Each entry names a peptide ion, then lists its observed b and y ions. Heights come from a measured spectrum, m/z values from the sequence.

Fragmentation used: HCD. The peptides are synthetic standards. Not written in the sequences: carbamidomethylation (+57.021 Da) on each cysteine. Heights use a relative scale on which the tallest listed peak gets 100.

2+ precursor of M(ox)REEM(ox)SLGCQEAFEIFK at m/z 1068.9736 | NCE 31
147.11 : 40 (y1) / 294.18 : 100 (y2) / 304.14 : 4 (b2) / 407.27 : 35 (y3) / 536.31 : 21 (y4) / 562.23 : 9 (b4) / 627.75 : 6 (b10^2) / 683.38 : 14 (y5) / 692.27 : 18 (b11^2) / 709.26 : 5 (b5) /
727.79 : 6 (b12^2) / 754.41 : 15 (y6) / 796.30 : 5 (b6) / 865.84 : 4 (b14^2) / 883.46 : 3 (y7) / 909.38 : 17 (b7) / 966.40 : 6 (b8) / 995.46 : 7 (y16^2) / 1011.51 : 3 (y8) / 1126.43 : 7 (b9) /
1228.57 : 12 (y10) / 1383.53 : 5 (b11) / 1454.57 : 5 (b12) / 1575.72 : 8 (y13) / 1601.64 : 3 (b13)

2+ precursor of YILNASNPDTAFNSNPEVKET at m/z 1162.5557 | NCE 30
277.15 : 100 (b2) / 377.20 : 66 (y3) / 390.24 : 17 (b3) / 476.27 : 27 (y4) / 504.28 : 15 (b4) / 575.32 : 35 (b5) / 605.31 : 3 (y5) / 618.30 : 5 (y11^2) / 662.35 : 6 (b6) / 702.37 : 94 (y6) /
774.86 : 4 (y14^2) / 776.39 : 10 (b7) / 816.41 : 16 (y7) / 903.44 : 19 (y8) / 1017.48 : 21 (y9) / 1160.56 : 2 (b11) / 1164.55 : 19 (y10) / 1235.59 : 15 (y11) / 1336.64 : 12 (y12) / 1451.66 : 6 (y13) /
1548.72 : 63 (y14) / 1662.76 : 10 (y15) / 1749.79 : 11 (y16) / 1820.83 : 4 (y17) / 1934.87 : 2 (y18)

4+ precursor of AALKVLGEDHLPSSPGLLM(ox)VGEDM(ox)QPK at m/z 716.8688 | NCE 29
143.08 : 1 (b2) / 147.11 : 11 (y1) / 244.17 : 23 (y2) / 256.17 : 3 (b3) / 460.21 : 8 (y8^2) / 483.33 : 11 (b5) / 517.79 : 24 (b10^2) / 519.26 : 14 (y4) / 533.73 : 12 (y9^2) / 562.65 : 4 (b17^3) /
574.33 : 16 (b11^2) / 590.27 : 6 (y10^2) / 596.41 : 6 (b6) / 600.34 : 7 (b18^3) / 634.29 : 12 (y5) / 649.35 : 7 (b19^3) / 701.38 : 25 (b21^3) / 709.89 : 17 (b14^2) / 723.85 : 3 (y13^2) / 744.40 : 3 (b22^3) /
763.33 : 15 (y6) / 767.37 : 3 (y14^2) / 786.92 : 82 (b16^2) / 820.35 : 100 (y7) / 843.46 : 74 (b17^2) / 859.41 : 7 (y16^2) / 870.44 : 5 (y24^3) / 874.44 : 4 (b25^3) / 897.50 : 11 (b9) / 900.01 : 27 (b18^2) /
919.42 : 46 (y8) / 973.52 : 9 (b19^2) / 984.48 : 3 (y18^2) / 1034.56 : 4 (b10) / 1066.45 : 17 (y9) / 1147.65 : 13 (b11) / 1179.54 : 3 (y10) / 1418.76 : 3 (b14)

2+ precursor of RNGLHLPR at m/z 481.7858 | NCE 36
175.12 : 100 (y1) / 272.17 : 60 (y2) / 289.66 : 34 (b5^2) / 441.26 : 34 (b4) / 522.31 : 13 (y4) / 578.32 : 74 (b5) / 691.40 : 49 (b6) / 692.42 : 61 (y6) / 806.46 : 69 (y7)

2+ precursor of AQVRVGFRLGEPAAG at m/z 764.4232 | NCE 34
147.08 : 7 (y2) / 200.10 : 61 (b2) / 218.11 : 5 (y3) / 299.17 : 9 (b3) / 315.17 : 53 (y4) / 455.27 : 16 (b4) / 457.77 : 20 (b8^2) / 514.31 : 3 (b9^2) / 542.82 : 5 (b10^2) / 554.34 : 4 (b5) /
607.34 : 100 (b11^2) / 611.36 : 2 (b6) / 615.34 : 5 (y12^2) / 655.87 : 3 (b12^2) / 664.88 : 10 (y13^2) / 691.39 : 9 (b13^2) / 726.91 : 11 (b14^2) / 758.43 : 5 (b7) / 770.42 : 5 (y8) / 917.48 : 4 (y9) /
974.51 : 27 (y10) / 1073.57 : 30 (y11) / 1213.68 : 6 (b11)

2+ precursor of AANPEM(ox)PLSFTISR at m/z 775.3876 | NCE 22
143.08 : 2 (b2) / 175.12 : 1 (y1) / 257.12 : 8 (b3) / 262.15 : 3 (y2) / 354.18 : 1 (b4) / 375.24 : 1 (y3) / 460.76 : 1 (y8^2) / 476.28 : 3 (y4) / 483.22 : 4 (b5) / 534.28 : 1 (y9^2) /
598.80 : 1 (y10^2) / 623.35 : 3 (y5) / 630.26 : 16 (b6) / 647.33 : 100 (y11^2) / 704.35 : 34 (y12^2) / 710.38 : 5 (y6) / 727.31 : 1 (b7) / 739.87 : 1 (y13^2) / 840.39 : 2 (b8) / 920.52 : 27 (y8) /
927.42 : 1 (b9) / 1067.56 : 7 (y9) / 1074.49 : 1 (b10) / 1175.54 : 1 (b11) / 1196.60 : 2 (y10) / 1288.62 : 1 (b12) / 1293.65 : 10 (y11) / 1375.66 : 1 (b13) / 1407.69 : 1 (y12)

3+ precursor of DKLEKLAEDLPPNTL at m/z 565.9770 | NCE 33
132.10 : 100 (y1) / 233.15 : 69 (y2) / 244.13 : 28 (b2) / 357.21 : 14 (b3) / 399.74 : 4 (b7^2) / 444.25 : 6 (y4) / 464.26 : 10 (b8^2) / 486.26 : 23 (b4) / 521.77 : 36 (b9^2) / 541.30 : 13 (y5) /
578.32 : 54 (b10^2) / 614.35 : 10 (b5) / 626.84 : 21 (b11^2) / 675.37 : 9 (b12^2) / 726.90 : 4 (y13^2) / 727.43 : 8 (b6) / 732.39 : 19 (b13^2) / 782.91 : 3 (b14^2) / 798.47 : 4 (b7) / 927.51 : 5 (b8) /
1042.54 : 10 (b9) / 1155.63 : 24 (b10)

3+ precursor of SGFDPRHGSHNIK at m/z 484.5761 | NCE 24
145.06 : 9 (b2) / 147.11 : 5 (y1) / 292.13 : 4 (b3) / 328.18 : 2 (y6^2) / 374.24 : 2 (y3) / 399.19 : 3 (b7^2) / 407.16 : 14 (b4) / 523.29 : 100 (y9^2) / 580.80 : 9 (y10^2) / 596.77 : 5 (b11^2) /
653.31 : 7 (b12^2) / 654.33 : 19 (y11^2) / 682.84 : 17 (y12^2)

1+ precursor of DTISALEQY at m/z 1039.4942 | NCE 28
182.08 : 17 (y1) / 217.08 : 16 (b2) / 310.14 : 65 (y2) / 330.17 : 33 (b3) / 417.20 : 31 (b4) / 439.18 : 21 (y3) / 488.24 : 100 (b5) / 552.27 : 20 (y4) / 601.32 : 98 (b6) / 623.30 : 13 (y5) /
710.34 : 11 (y6) / 730.36 : 54 (b7) / 823.42 : 6 (y7) / 858.42 : 14 (b8)

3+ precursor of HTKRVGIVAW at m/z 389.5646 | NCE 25
205.10 : 42 (y1) / 239.11 : 5 (b2) / 262.16 : 1 (b4^2) / 276.13 : 11 (y2) / 340.20 : 1 (b6^2) / 396.75 : 10 (b7^2) / 446.28 : 44 (b8^2) / 481.80 : 100 (b9^2) / 679.40 : 1 (b6) / 792.48 : 4 (b7) /
891.55 : 2 (b8)

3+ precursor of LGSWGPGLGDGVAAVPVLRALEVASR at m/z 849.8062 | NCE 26
171.11 : 3 (b2) / 175.12 : 4 (y1) / 258.14 : 5 (b3) / 432.26 : 4 (y4) / 444.22 : 11 (b4) / 501.25 : 19 (b5) / 598.30 : 2 (b6) / 605.87 : 15 (y11^2) / 690.92 : 6 (y13^2) / 726.44 : 17 (y14^2) /
745.42 : 2 (y7) / 768.40 : 15 (b8) / 775.97 : 4 (y15^2) / 804.48 : 27 (y16^2) / 825.43 : 3 (b9) / 862.00 : 13 (y17^2) / 890.51 : 100 (y18^2) / 940.45 : 4 (b10) / 947.05 : 13 (y19^2) / 975.56 : 11 (y20^2) /
1024.09 : 80 (y21^2) / 1052.60 : 67 (y22^2) / 1145.64 : 3 (y23^2)

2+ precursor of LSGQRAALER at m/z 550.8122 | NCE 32
175.12 : 100 (y1) / 201.12 : 15 (b2) / 258.14 : 5 (b3) / 304.16 : 7 (y2) / 488.28 : 6 (y4) / 494.27 : 8 (y9^2) / 559.32 : 21 (y5) / 684.38 : 11 (b7) / 797.46 : 11 (b8) / 926.51 : 70 (b9)